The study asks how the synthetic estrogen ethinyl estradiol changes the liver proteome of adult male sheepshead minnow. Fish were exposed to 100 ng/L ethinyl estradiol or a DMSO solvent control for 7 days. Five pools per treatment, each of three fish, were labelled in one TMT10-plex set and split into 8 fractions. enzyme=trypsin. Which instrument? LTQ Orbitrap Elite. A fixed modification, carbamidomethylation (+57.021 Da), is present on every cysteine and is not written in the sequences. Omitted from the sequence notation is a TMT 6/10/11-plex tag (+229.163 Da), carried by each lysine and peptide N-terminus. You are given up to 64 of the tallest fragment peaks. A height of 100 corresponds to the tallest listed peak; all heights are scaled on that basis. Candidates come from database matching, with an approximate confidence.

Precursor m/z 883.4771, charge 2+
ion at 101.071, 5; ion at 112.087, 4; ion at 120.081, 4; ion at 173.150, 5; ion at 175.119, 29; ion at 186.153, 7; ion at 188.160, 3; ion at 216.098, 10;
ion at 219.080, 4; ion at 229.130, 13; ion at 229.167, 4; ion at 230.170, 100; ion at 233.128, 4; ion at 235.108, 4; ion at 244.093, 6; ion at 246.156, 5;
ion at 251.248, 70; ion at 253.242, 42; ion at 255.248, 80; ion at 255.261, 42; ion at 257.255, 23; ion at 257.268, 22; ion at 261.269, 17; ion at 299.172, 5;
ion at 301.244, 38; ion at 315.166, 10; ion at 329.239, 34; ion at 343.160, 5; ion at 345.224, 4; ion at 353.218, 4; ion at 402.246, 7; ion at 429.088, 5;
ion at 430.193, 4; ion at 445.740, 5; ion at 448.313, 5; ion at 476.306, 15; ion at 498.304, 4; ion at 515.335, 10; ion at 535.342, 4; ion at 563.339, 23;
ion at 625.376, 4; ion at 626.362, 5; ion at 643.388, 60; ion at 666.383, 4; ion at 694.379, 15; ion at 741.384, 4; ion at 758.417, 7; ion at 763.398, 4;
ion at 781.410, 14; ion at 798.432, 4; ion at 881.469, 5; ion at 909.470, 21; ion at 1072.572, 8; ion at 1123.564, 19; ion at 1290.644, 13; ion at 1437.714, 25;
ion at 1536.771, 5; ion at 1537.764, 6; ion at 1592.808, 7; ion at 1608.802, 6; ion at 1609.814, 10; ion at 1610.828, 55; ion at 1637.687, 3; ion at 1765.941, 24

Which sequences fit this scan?
- VFSMSQVDQLGVAR: 99%

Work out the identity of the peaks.
ion	m/z
y1	175.119
y2	246.156
y3	345.224
y4	402.246
y5	515.335
y6	643.388
y7	758.417
y10	1072.572
y12	1290.644
y13	1437.714
b1	329.239
b2	476.306
b3	563.339
b4	694.379
b5	781.410
b6	909.470
b8	1123.564
y2-NH3	229.130
y5-NH3	498.304
y6-NH3	626.362
y7-NH3	741.384
b5-H2O	763.398
a1	301.244
a2	448.313
a3	535.342
a4	666.383
a6	881.469
prec	1765.941
internal-QLG	299.172
internal-SQV	315.166
internal-QVD	343.160
internal-SQVD	430.193
imm Q	101.071
imm R-NH3	112.087
imm F	120.081
whole tag	230.170